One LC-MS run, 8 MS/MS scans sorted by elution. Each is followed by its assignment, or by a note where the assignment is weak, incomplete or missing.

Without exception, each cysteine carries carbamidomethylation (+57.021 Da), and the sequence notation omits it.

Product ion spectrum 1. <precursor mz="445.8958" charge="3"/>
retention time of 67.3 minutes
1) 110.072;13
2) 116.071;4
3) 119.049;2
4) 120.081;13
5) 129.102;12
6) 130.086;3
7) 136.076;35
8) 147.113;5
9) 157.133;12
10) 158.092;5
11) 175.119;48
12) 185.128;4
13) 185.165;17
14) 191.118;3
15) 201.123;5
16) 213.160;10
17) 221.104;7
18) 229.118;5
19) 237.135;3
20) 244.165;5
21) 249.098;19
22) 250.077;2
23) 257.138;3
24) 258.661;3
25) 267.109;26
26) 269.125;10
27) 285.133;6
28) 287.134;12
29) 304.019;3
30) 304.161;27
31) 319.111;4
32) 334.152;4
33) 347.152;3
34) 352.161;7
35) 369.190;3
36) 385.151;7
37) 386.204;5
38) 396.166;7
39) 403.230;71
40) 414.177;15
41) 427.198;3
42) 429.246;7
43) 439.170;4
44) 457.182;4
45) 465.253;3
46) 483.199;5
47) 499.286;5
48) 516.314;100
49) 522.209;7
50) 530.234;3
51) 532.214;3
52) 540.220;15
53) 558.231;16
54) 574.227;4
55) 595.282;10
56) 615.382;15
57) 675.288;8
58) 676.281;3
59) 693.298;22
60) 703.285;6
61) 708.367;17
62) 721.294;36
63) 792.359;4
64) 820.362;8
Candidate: EHFSGYVLVER
Reliability: 0.99
Ions assigned:
- 175.12: y1+
- 304.16: y2+
- 403.23: y3+
- 516.31: y4+
- 258.66: y4++
- 615.38: y5+
- 267.11: b2+
- 414.18: b3+
- 558.23: b5+
- 721.29: b6+
- 820.36: b7+
- 158.09: y1-NH3+
- 287.13: y2-NH3+
- 386.20: y3-NH3+
- 499.29: y4-NH3+
- 249.10: b2-H2O+
- 396.17: b3-H2O+
- 483.20: b4-H2O+
- 540.22: b5-H2O+
- 703.29: b6-H2O+
- 530.23: a5+
- 693.30: a6+
- 185.17: internal-VL-CO
- 201.12: internal-VE-CO
- 213.16: internal-VL
- 229.12: internal-VE
- 257.14: internal-HF-CO
- 285.13: internal-HF
- 110.07: imm(H)
- 120.08: imm(F)
- 136.08: imm(Y)

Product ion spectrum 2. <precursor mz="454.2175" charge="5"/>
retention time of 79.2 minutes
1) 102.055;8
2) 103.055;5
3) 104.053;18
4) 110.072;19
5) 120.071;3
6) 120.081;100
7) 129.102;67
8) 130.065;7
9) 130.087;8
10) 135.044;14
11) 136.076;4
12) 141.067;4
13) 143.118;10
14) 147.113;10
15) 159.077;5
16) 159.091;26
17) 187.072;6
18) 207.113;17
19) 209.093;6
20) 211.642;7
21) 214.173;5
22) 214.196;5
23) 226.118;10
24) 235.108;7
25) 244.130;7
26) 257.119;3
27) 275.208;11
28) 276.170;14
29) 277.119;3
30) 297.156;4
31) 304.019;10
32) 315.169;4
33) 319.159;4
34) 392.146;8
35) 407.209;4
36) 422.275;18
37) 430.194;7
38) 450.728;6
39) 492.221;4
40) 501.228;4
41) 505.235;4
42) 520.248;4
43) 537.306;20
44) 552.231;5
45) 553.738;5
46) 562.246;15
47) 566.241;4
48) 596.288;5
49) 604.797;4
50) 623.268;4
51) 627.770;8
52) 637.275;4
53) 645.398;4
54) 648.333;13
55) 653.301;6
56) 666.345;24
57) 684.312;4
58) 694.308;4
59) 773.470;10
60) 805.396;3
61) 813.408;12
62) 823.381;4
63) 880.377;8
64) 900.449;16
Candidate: MDKADAAGNHWGISFEDFKK
Reliability: 0.90
Ions assigned:
- 147.11: y1+
- 275.21: y2+
- 422.28: y3+
- 211.64: y3++
- 537.31: y4+
- 666.35: y5+
- 813.41: y6+
- 407.21: y6++
- 900.45: y7+
- 450.73: y7++
- 627.77: b12++
- 684.31: b13++
- 129.10: y1-H2O+
- 130.09: y1-NH3+
- 648.33: y5-H2O+
- 159.08: internal-AD-CO
- 187.07: internal-AD
- 207.11: internal-SF-CO
- 235.11: internal-SF
- 244.13: internal-DK
- 276.17: internal-FK
- 277.12: internal-FE
- 315.17: internal-DKA
- 392.15: internal-FED
- 430.19: internal-DKAD
- 102.06: imm(E)
- 104.05: imm(M)
- 110.07: imm(H)
- 120.08: imm(F)
- 159.09: imm(W)

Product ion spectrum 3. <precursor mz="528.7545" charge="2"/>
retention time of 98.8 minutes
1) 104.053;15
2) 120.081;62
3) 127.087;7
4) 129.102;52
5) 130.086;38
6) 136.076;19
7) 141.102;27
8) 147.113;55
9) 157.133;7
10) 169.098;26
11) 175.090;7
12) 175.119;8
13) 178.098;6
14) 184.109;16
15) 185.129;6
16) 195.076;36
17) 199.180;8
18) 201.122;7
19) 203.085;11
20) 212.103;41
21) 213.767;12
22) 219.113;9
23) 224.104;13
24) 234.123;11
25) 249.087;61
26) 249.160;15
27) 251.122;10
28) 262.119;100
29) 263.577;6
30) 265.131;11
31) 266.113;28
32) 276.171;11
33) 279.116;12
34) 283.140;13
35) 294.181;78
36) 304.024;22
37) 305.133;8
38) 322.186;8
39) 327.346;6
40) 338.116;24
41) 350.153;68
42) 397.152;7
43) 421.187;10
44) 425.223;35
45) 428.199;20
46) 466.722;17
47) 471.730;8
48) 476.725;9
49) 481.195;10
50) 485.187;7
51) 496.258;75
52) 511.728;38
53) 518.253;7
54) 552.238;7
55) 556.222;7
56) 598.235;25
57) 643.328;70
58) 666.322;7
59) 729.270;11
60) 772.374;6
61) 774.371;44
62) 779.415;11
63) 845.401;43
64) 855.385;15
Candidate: NPAMFAMFK
Reliability: 0.99
Ions assigned:
- 147.11: y1+
- 294.18: y2+
- 425.22: y3+
- 496.26: y4+
- 643.33: y5+
- 774.37: y6+
- 845.40: y7+
- 471.73: y8++
- 212.10: b2+
- 283.14: b3+
- 129.10: y1-H2O+
- 130.09: y1-NH3+
- 276.17: y2-H2O+
- 195.08: b2-NH3+
- 265.13: b3-H2O+
- 266.11: b3-NH3+
- 397.15: b4-NH3+
- 184.11: a2+
- 141.10: internal-PA-CO
- 169.10: internal-PA
- 175.09: internal-AM-CO
- 203.09: internal-AM
- 219.11: internal-FA
- 251.12: internal-MF-CO
- 279.12: internal-MF
- 350.15: internal-AMF
- 481.20: internal-MFAM
- 104.05: imm(M)
- 120.08: imm(F)

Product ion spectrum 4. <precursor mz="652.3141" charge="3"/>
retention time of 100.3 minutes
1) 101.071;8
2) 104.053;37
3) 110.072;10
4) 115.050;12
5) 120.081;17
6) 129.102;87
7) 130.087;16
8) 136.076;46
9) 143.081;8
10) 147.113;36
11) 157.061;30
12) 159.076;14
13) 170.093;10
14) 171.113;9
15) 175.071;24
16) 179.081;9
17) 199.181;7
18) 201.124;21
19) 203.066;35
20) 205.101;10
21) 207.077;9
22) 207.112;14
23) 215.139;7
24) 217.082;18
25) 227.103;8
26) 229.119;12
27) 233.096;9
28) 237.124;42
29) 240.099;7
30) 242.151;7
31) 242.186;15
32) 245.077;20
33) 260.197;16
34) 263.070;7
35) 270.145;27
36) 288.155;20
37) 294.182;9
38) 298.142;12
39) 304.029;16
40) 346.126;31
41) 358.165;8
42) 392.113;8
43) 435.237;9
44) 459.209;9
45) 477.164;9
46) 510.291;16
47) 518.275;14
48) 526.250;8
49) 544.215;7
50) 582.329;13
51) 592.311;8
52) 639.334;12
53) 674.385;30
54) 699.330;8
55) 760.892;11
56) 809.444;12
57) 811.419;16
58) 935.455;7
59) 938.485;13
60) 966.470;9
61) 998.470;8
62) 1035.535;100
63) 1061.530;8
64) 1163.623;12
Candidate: SDMTDELKPEAVESYLK
Reliability: 0.99
Ions assigned:
- 147.11: y1+
- 260.20: y2+
- 510.29: y4+
- 639.33: y5+
- 809.44: y7+
- 938.49: y8+
- 1035.54: y9+
- 518.28: y9++
- 1163.62: y10+
- 760.89: y13++
- 811.42: y14++
- 203.07: b2+
- 129.10: y1-H2O+
- 130.09: y1-NH3+
- 242.19: y2-H2O+
- 175.07: a2+
- 298.14: internal-PEA
- 346.13: internal-TDE
- 459.21: internal-TDEL
- 477.16: internal-MTDE
- 526.25: internal-PEAVE
- 104.05: imm(M)
- 136.08: imm(Y)

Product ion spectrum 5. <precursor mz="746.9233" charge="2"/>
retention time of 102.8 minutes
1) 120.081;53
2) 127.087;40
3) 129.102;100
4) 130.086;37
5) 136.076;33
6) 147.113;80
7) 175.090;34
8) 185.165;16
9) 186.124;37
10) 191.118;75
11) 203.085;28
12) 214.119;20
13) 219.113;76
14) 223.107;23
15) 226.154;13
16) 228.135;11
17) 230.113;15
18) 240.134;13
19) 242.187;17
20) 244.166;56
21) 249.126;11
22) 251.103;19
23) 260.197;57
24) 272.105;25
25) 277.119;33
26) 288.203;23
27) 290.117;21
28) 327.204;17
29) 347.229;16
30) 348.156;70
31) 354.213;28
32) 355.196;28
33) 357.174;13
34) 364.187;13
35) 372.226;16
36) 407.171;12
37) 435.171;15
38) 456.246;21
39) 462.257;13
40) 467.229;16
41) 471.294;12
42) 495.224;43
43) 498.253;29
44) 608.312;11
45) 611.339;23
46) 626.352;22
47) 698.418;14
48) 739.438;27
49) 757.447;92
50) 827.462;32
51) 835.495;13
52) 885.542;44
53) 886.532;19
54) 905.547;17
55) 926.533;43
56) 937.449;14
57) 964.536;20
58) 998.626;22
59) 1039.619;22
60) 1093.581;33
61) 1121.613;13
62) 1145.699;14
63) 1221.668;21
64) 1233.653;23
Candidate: AFEFIKPTLADIK
Reliability: 0.99
Ions assigned:
- 147.11: y1+
- 260.20: y2+
- 757.45: y7+
- 885.54: y8+
- 998.63: y9+
- 1145.70: y10+
- 219.11: b2+
- 348.16: b3+
- 495.22: b4+
- 608.31: b5+
- 1233.65: b11+
- 129.10: y1-H2O+
- 130.09: y1-NH3+
- 242.19: y2-H2O+
- 739.44: y7-H2O+
- 191.12: a2+
- 467.23: a4+
- 327.20: internal-KPT
- 498.25: internal-PTLAD
- 611.34: internal-PTLADI
- 120.08: imm(F)

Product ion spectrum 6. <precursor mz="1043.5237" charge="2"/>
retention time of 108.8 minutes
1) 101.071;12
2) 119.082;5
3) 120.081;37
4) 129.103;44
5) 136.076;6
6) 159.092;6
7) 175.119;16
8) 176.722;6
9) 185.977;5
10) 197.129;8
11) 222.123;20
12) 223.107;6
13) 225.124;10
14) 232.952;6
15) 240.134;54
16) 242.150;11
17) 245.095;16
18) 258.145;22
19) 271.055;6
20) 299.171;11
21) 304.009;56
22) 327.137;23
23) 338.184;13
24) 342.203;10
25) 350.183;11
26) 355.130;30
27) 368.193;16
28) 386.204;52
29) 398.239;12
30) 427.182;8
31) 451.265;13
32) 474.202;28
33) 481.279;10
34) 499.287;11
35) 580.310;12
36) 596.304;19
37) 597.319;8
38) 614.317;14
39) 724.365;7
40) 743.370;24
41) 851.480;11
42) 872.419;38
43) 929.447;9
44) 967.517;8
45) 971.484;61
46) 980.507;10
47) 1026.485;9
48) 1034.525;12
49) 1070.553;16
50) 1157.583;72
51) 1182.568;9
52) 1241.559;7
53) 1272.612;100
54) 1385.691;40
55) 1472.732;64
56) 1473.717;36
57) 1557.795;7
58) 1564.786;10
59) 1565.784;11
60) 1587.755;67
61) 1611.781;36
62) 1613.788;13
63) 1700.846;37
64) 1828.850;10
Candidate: EKQLDSIDSVVEYEIYR
Reliability: 0.99
Ions assigned:
- 175.12: y1+
- 338.18: y2+
- 451.27: y3+
- 580.31: y4+
- 743.37: y5+
- 872.42: y6+
- 971.48: y7+
- 1070.55: y8+
- 1157.58: y9+
- 1272.61: y10+
- 1385.69: y11+
- 1472.73: y12+
- 1587.76: y13+
- 1700.85: y14+
- 258.15: b2+
- 386.20: b3+
- 499.29: b4+
- 614.32: b5+
- 929.45: b8+
- 240.13: b2-H2O+
- 368.19: b3-H2O+
- 481.28: b4-H2O+
- 596.30: b5-H2O+
- 1034.53: parent-H2O++
- 242.15: internal-QL
- 101.07: imm(Q)
- 136.08: imm(Y)

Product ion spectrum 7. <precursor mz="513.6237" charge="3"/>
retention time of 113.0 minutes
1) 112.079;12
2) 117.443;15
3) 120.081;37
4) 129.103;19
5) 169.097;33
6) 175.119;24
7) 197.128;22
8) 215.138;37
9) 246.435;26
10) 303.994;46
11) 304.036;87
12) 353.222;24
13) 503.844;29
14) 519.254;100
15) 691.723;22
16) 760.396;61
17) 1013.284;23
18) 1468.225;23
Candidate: EIGVPAIVGAIGATDR
Reliability: 0.60
Ions assigned:
- 175.12: y1+
- 519.25: y5+
- 760.40: y8+
- 215.14: a2+

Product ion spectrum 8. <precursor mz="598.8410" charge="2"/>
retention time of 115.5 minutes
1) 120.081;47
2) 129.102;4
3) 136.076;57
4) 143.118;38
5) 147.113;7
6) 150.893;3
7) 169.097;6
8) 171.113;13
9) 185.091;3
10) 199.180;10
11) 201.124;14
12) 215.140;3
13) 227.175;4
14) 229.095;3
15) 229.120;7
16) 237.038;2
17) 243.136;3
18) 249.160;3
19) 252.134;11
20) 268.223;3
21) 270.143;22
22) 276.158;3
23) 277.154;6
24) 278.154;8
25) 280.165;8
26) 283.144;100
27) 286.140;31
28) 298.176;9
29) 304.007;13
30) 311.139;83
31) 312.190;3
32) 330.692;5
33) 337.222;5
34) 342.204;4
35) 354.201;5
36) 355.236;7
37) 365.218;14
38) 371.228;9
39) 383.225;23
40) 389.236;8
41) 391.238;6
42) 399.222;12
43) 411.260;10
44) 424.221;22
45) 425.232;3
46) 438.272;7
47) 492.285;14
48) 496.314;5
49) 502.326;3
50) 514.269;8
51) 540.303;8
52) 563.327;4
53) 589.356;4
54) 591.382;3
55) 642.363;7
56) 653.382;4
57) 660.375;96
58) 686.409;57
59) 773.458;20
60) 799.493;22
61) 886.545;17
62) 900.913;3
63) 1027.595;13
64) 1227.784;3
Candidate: FYLIPATLMK
Reliability: 0.99
Ions assigned:
- 147.11: y1+
- 278.15: y2+
- 391.24: y3+
- 492.29: y4+
- 563.33: y5+
- 660.38: y6+
- 330.69: y6++
- 773.46: y7+
- 886.55: y8+
- 311.14: b2+
- 424.22: b3+
- 129.10: y1-H2O+
- 642.36: y6-H2O+
- 283.14: a2+
- 169.10: internal-PA
- 199.18: internal-LI-CO
- 215.14: internal-TL
- 227.18: internal-LI
- 249.16: internal-YL-CO
- 252.13: internal-PAT-H2O
- 270.14: internal-PAT
- 277.15: internal-YL
- 514.27: internal-PATLM
- 120.08: imm(F)
- 136.08: imm(Y)

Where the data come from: The sample derives from Helicobacter cinaedi CCUG 18818 = ATCC BAA-847. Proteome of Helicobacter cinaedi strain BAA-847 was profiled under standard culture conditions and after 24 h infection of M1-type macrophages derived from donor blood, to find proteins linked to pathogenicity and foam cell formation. Proteolytic enzyme: trypsin. Instrument of acquisition: Q Exactive HF.